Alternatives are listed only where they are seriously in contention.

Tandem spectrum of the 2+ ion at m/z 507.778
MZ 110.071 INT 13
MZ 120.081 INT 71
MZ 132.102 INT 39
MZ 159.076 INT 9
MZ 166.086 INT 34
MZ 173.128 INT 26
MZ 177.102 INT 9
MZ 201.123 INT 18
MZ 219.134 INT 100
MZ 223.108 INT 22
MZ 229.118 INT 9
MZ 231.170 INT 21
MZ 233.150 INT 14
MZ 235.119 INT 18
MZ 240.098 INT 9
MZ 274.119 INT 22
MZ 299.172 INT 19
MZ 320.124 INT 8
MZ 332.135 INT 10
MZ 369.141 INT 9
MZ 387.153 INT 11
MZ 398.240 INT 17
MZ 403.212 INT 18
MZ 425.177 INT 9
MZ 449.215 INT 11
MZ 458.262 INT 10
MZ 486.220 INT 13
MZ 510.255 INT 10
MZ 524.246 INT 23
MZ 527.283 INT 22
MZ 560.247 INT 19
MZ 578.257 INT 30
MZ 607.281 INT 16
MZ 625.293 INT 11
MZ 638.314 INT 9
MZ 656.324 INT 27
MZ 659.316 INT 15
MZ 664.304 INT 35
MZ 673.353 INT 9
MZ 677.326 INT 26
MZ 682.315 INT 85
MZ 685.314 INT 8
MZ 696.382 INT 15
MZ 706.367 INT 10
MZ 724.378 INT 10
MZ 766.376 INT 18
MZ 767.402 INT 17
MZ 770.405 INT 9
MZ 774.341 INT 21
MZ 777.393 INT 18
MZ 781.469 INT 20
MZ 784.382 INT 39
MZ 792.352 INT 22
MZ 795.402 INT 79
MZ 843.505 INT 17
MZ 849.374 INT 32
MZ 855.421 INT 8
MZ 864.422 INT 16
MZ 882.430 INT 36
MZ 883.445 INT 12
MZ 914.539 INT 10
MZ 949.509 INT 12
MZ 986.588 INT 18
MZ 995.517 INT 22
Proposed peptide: QAVVEEQVL - 98%
Mods: none | Elemental formula: C44H75N11O16 | Theoretical neutral mass: 1013.5393 Da | Protein match: Band 4.1-like protein 2 (EPB41L2, O43491) | Protein positions: 104-112
Interpreted peaks:
y1: 132.102
y2: 231.170
b3: 299.172
b4: 398.240
b5-NH3: 510.255
b5: 527.283
b6-H2O: 638.314
b6: 656.324
b7-H2O: 766.376
b7: 784.382
b8: 883.445
Likely also present: HPDVEVDGF/2 at m/z 507.73, with y1 166.086, y2 223.108, b2 235.119, b4 449.215, b5 578.257, b6 677.326, b7 792.352, b8 849.374

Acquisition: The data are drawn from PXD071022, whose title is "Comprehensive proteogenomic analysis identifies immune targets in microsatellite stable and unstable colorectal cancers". The sample derives from Homo sapiens. The sample: material: primary tumor tissue (large intestine); clinical group: colorectal adenocarcinoma; extract: HLA class I peptides (W6/32 immunoprecipitation). The samples were not digested with a protease. Source instrument: Orbitrap Ascend.